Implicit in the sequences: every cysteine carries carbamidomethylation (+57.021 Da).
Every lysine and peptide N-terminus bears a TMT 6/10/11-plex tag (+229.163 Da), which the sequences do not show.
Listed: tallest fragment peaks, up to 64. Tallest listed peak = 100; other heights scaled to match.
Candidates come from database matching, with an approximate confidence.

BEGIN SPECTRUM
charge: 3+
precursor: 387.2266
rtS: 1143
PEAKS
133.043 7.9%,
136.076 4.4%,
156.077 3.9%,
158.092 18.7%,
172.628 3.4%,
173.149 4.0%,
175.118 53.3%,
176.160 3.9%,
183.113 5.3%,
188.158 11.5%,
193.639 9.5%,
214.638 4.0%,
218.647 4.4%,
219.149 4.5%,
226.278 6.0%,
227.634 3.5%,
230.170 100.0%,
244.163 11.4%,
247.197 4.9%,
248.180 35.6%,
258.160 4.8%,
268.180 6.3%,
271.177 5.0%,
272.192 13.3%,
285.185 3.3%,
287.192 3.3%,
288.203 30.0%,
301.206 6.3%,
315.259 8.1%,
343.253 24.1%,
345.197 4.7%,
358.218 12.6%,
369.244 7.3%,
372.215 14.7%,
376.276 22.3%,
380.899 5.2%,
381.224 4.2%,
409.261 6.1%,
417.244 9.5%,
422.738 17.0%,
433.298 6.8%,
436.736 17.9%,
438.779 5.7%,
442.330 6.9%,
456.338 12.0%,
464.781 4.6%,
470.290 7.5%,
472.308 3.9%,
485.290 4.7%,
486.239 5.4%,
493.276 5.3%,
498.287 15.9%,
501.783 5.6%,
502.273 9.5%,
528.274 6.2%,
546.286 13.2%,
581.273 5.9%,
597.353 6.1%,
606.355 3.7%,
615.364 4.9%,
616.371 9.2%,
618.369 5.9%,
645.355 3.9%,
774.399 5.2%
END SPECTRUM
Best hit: REVEELR
Confidence in the match: likely
Alternatives: REVEEIR - unlikely
Measured neutral mass: 1158.658 Da
Assignments under the best match: y1-NH3 158.092 | y1 175.118 | b1++ 193.639 | whole tag 230.170 | b2++ 258.160 | y2-NH3 271.177 | y2 288.203 | b4++ 372.215 | precursor-H2O+++ 381.224 | y3 417.244 | b5++ 436.736 | b6++ 493.276 | b2-NH3 498.287 | y4-H2O 528.274 | y4 546.286 | b3-NH3 597.353 | y5 645.355 | y6 774.399

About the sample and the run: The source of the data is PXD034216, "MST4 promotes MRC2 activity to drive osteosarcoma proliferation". In terms of species, the sample is from Homo sapiens. Recorded for this sample: strain: SaOS-2; material: osteosarcoma cells; tmt mix: MST4 overexpression and empty vector control, three replicates each. The proteins were cleaved with trypsin. Fragment spectra were generated by HCD and measured on Orbitrap Fusion.